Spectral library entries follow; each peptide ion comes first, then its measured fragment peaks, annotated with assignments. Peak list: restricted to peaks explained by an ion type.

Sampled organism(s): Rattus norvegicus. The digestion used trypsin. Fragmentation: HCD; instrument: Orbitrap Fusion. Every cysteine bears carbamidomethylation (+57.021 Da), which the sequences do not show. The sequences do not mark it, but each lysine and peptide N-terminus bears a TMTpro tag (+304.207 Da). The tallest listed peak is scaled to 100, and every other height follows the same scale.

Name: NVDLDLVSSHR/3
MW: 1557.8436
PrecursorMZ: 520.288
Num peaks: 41
158.092 7 y1-NH3
175.119 42 y1
187.107 2 internal VS
201.123 22 internal DL-CO
215.102 4 internal VD
225.098 7 internal SH
229.118 16 internal DL
243.624 3 y4 2+
293.159 3 y5 2+
294.120 3 internal SSH-H2O
295.151 10 y2-NH3
305.214 8 intact tag
312.130 5 internal SSH
312.178 10 y2
342.204 2 internal LDL
344.145 4 internal DLD
382.183 6 y3-NH3
391.262 5 a1
399.210 14 y3
411.199 2 internal VSSH
419.257 68 b1
468.231 5 y4-H2O
469.215 10 y4-NH3
486.241 94 y4
490.330 10 a2
518.325 44 b2
567.300 5 y5-H2O
568.283 5 y5-NH3
585.310 65 y5
616.326 3 b3-NH3
633.352 100 b3
681.367 2 y6-NH3
698.394 28 y6
746.436 7 b4
795.410 2 y7-H2O
796.395 3 y7-NH3
813.421 27 y7
843.453 3 b5-H2O
861.463 65 b5
926.504 6 y8
974.547 5 b6
Assignment confidence: almost certain, 99%

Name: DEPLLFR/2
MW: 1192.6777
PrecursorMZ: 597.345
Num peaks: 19
120.081 22 Imm-F
158.092 16 y1-NH3
175.119 67 y1
305.160 17 y2-NH3
305.214 65 intact tag
322.187 13 y2
324.228 15 internal PLL
418.245 9 y3-NH3
420.241 100 b1
521.290 8 a2
549.284 48 b2
628.380 8 y5-NH3
645.408 92 y5
646.337 10 b3
731.425 13 a4
756.440 11 y6-H2O
759.420 42 b4
774.450 86 y6
872.504 11 b5
Assignment confidence: almost certain, 99%

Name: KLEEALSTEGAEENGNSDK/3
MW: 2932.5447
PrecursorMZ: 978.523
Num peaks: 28
305.214 48 intact tag
369.261 19 b1 2+
451.320 100 y1
490.324 27 b3 2+
554.846 49 b4 2+
566.346 28 y2
590.364 82 b5 2+
646.906 78 b6 2+
653.378 47 y3
681.417 26 b7-H2O 2+
690.422 48 b7 2+
731.941 25 b8-H2O 2+
737.515 18 b1
740.946 11 b8 2+
767.421 22 y4
805.467 31 b9 2+
824.442 34 y5
824.973 10 b10-H2O 2+
833.977 43 b10 2+
869.497 18 b11 2+
934.020 13 b12 2+
938.485 25 y6
1067.529 12 y7
1108.683 12 b4
1179.724 14 b5
1196.568 8 y8
1292.801 11 b6
1324.628 16 y10
Assignment confidence: almost certain, 99%